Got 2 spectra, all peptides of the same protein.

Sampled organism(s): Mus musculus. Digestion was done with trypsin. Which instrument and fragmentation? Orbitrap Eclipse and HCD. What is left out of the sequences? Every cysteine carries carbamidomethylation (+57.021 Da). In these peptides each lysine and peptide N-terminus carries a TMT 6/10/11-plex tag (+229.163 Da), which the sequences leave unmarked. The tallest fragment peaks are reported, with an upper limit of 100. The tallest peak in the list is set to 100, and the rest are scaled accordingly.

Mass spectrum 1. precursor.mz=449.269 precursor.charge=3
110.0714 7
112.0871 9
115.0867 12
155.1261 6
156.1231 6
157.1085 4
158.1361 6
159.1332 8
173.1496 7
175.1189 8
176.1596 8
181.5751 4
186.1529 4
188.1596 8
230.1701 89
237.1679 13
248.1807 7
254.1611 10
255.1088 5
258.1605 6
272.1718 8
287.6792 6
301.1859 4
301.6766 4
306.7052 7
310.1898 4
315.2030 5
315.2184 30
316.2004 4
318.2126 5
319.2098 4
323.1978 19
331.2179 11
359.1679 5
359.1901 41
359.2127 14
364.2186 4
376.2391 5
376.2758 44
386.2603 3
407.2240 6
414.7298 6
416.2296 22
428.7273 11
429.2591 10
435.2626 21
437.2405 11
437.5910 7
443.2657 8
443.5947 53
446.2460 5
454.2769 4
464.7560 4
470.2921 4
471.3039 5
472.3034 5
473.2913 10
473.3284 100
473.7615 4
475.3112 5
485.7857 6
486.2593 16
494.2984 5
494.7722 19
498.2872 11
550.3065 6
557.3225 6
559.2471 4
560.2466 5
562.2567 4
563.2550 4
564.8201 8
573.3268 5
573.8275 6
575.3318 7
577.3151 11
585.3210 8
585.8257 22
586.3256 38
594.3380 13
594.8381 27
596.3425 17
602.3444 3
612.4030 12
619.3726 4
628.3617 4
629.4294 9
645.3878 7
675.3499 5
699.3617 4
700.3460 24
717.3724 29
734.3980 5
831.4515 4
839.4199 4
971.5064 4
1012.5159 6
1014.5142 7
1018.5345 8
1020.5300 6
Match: ERSDRPK, probability 99%
Matched peaks: 112.0871 -> imm. R-NH3, 230.1701 -> intact tag, 237.1679 -> y2++, 254.1611 -> int(RP), 258.1605 -> b2++, 301.6766 -> b3++, 306.7052 -> y3-NH3++, 315.2184 -> y3++, 331.2179 -> a1, 359.1679 -> int(RSD), 359.1901 -> b4++, 359.2127 -> b1, 364.2186 -> y4-NH3++, 376.2758 -> y1, 428.7273 -> b5-NH3++, 437.2405 -> b5++, 443.2657 -> precursor-H2O+++, 443.5947 -> precursor-NH3+++, 473.3284 -> y2, 485.7857 -> y6-NH3++, 494.2984 -> y6++, 498.2872 -> b2-NH3, 585.3210 -> b3-NH3, 602.3444 -> b3, 612.4030 -> y3-NH3, 629.4294 -> y3, 699.3617 -> b4-H2O, 700.3460 -> b4-NH3, 717.3724 -> b4

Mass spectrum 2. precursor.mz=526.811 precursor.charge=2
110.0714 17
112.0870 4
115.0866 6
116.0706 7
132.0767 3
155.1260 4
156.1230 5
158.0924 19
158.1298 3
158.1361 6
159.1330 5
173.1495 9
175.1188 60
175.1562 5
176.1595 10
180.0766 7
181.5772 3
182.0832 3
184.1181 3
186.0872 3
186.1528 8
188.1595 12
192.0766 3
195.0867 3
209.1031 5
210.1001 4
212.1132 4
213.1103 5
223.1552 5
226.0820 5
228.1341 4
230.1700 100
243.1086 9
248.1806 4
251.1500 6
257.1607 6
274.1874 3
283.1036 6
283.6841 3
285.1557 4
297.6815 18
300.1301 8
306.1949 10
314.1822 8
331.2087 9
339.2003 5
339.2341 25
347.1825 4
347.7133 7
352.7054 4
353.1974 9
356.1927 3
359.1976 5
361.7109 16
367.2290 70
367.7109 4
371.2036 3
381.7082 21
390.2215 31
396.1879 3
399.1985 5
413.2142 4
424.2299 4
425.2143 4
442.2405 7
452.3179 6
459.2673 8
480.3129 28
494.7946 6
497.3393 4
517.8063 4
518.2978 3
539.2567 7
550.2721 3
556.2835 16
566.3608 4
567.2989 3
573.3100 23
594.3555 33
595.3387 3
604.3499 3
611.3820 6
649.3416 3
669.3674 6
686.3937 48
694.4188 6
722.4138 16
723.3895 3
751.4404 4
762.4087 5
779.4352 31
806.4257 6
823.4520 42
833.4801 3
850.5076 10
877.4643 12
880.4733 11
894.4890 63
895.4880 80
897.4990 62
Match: HLNQGVR, probability 99%
Matched peaks: 110.0714 -> imm. H, 112.0870 -> imm. R-NH3, 158.0924 -> y1-NH3, 175.1188 -> y1, 186.0872 -> int(QG), 228.1341 -> int(LN), 230.1700 -> intact tag, 243.1086 -> int(NQ), 257.1607 -> y2-NH3, 274.1874 -> y2, 285.1557 -> int(QGV), 300.1301 -> int(NQG), 314.1822 -> y3-NH3, 331.2087 -> y3, 339.2341 -> a1, 352.7054 -> b4-H2O++, 353.1974 -> b4-NH3++, 356.1927 -> int(LNQ), 361.7109 -> b4++, 367.2290 -> b1, 381.7082 -> b5-NH3++, 390.2215 -> b5++, 399.1985 -> int(NQGV), 413.2142 -> int(LNQG), 442.2405 -> y4-NH3, 452.3179 -> a2, 459.2673 -> y4, 480.3129 -> b2, 517.8063 -> precursor-H2O++, 518.2978 -> precursor-NH3++, 556.2835 -> y5-NH3, 566.3608 -> a3, 573.3100 -> y5, 594.3555 -> b3, 669.3674 -> y6-NH3, 686.3937 -> y6, 694.4188 -> a4, 722.4138 -> b4, 751.4404 -> a5, 762.4087 -> b5-NH3, 779.4352 -> b5

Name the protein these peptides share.
Ephrin type-A receptor 4 (Epha4, Q03137).

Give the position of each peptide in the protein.
HLNQGVR (588-594), ERSDRPK (864-870).

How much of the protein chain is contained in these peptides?
Residues covered: 14; residues in the protein: 986; coverage: 1%.